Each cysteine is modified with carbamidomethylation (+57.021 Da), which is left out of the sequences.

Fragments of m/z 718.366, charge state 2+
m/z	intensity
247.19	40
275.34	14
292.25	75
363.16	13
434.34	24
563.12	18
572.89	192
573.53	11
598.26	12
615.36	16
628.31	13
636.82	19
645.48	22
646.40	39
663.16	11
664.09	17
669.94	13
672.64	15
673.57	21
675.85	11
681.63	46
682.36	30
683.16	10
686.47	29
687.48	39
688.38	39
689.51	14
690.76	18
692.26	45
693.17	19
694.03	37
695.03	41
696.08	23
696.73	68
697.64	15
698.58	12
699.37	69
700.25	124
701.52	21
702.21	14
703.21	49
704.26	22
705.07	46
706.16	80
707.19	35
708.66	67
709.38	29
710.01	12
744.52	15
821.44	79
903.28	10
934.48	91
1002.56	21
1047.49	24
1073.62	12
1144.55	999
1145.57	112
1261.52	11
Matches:
  YKPIIEEEAGMR [almost certain]
Modifications: none
Chemical formula: C63H102N16O20S
Monoisotopic mass: 1434.7177 Da
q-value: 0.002
Species: Saccharomyces cerevisiae
Measured neutral mass: 1434.717 Da
Peaks accounted for: 1144.55 = y(10) | 572.89 = y(10)²⁺ | 1145.57 = y(10) 13C | 934.48 = y(8) | 821.44 = y(7) | 292.25 = b(2) | 692.26 = y(6) | 709.38 = prec-H2O²⁺ | 1047.49 = y(9) | 434.34 = y(4) | 1002.56 = b(8) | 693.17 = y(6) 13C

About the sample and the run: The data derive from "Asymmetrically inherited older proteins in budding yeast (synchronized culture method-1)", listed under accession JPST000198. Organism of origin: Saccharomyces cerevisiae. The study looks for older proteins that are asymmetrically kept by budding yeast mother cells during division. Cells were synchronized in G1 with alpha-factor mating pheromone, then grown through one cycle while newly made proteins were labelled with a stable isotope amino acid. Mother and daughter cells were then separated and analysed in three datasets, each split into fractions. Digest: trypsin. Measurements were performed with LTQ Orbitrap as the instrument. The fragment scans are low resolution (about ±0.5 m/z).